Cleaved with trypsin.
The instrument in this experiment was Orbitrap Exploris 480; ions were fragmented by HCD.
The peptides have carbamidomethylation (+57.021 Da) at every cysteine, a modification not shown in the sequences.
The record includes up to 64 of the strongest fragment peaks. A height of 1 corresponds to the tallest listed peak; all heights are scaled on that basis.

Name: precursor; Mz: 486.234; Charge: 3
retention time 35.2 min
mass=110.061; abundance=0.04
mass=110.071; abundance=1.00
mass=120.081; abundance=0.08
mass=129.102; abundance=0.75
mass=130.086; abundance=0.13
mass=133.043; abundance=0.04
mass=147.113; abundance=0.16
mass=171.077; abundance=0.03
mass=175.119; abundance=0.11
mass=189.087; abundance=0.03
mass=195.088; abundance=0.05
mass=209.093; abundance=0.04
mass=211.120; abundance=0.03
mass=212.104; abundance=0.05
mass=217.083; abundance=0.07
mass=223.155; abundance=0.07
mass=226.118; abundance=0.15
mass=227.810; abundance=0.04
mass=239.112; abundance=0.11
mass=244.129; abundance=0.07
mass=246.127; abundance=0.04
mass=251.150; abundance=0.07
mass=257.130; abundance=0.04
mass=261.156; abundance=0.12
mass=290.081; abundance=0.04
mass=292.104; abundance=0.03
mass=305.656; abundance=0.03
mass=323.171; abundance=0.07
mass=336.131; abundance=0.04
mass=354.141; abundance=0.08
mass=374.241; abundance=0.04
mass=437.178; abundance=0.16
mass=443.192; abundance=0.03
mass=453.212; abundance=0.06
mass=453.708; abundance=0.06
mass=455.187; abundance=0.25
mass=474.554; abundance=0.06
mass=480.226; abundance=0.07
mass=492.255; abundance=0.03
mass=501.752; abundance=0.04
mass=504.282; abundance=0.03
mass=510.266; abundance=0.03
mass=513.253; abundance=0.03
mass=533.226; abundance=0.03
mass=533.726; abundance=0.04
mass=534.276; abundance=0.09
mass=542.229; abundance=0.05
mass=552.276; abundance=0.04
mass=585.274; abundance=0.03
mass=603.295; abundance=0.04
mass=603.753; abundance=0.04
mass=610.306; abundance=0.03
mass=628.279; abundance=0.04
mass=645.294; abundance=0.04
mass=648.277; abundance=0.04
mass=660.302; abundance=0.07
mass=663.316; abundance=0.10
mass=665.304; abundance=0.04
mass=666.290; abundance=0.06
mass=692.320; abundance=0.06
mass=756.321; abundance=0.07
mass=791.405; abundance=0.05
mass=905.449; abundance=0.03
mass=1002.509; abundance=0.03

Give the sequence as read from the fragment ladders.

The 3+ precursor at m/z 486.234 corresponds to a neutral mass of 1455.680 Da.

y ions: C-terminus first, starting mass water plus a proton (19.018):
y1 147.113: +128.095 = K
y2 261.156: +114.043 = N
y3 374.241: +113.085 = L/I
y4 534.276: +160.035 = C(+57.02)
y5 663.316: +129.040 = E
y6 791.405: +128.089 = K
y7 905.449: +114.044 = N
y8 1002.509: +97.060 = P
Last y ion to MH+: 454.18 = a gap that this step does not resolve

b ladder (N-terminus first), start = proton (1.007):
b2 239.112: +238.105 = possibly H + T
b3 354.141: +115.029 = D
b4 455.187: +101.046 = T
b6 666.290: +211.103 = possibly N + P

Result: [238.105 Da]DTPNKECLNK, incomplete where a mass is shown. L = Leu or Ile.

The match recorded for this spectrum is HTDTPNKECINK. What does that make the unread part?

238.105 = HT (calculated 238.107)
The whole peptide comes to 1455.678 Da, against 1455.680 measured.

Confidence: 99%
What each peak is: 110.071 imm(H), 129.102 y1-H2O, 130.086 y1-NH3, 133.043 imm(C(cam)), 147.113 y1, 189.087 int. TD-CO, 211.120 a2, 212.104 int. PN, 217.083 int. TD, 239.112 b2, 244.129 y2-NH3, 261.156 y2, 290.081 int. EC, 336.131 b3-H2O, 354.141 b3, 374.241 y3, 437.178 b4-H2O, 453.212 b8-H2O(2+), 453.708 b8-NH3(2+), 455.187 b4, 480.226 p-H2O(3+), 501.752 y8(2+), 533.226 b9-H2O(2+), 533.726 b9-NH3(2+), 534.276 y4, 542.229 b9(2+), 552.276 y9(2+), 645.294 y5-H2O, 648.277 b6-H2O, 663.316 y5, 666.290 b6, 791.405 y6, 905.449 y7, 1002.509 y8